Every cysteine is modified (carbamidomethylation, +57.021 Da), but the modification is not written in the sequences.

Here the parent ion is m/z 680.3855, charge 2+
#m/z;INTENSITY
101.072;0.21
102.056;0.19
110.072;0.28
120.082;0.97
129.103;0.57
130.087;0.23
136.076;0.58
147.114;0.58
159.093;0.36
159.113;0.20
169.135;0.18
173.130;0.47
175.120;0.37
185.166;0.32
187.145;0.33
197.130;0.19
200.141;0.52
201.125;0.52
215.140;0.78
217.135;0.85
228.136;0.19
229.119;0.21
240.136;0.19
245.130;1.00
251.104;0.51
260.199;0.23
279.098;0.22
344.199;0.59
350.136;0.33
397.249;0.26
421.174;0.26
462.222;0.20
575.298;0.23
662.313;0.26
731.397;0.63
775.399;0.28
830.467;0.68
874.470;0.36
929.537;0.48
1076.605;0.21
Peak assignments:
147.114 y1
462.222 y4
731.397 y7
830.467 y8
929.537 y9
1076.605 y10
129.103 y1-18
130.087 y1-17
159.113 a2
344.199 internal PFV
102.056 immonium E
120.082 immonium F
Suggested sequence: VSPFVVGVIDAEK (prob. 99%)
Modified residues: none
Chemical formula: C63H102N14O19
Theoretical neutral mass: 1358.7446 Da
Precursor mass error: +8.7 ppm
Share of listed intensity explained: 34%
Cleavages seen: 6 of 12
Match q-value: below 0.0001
Organism: Candida albicans
Neutral mass: 1358.756 Da

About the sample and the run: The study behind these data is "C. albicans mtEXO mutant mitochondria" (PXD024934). Species sampled: Candida albicans. Sample conditions: material: isolated mitochondria; extract: FASP trypsin digest. Enzymatic digestion was performed using trypsin. Data were collected with HCD fragmentation on LTQ Orbitrap Elite.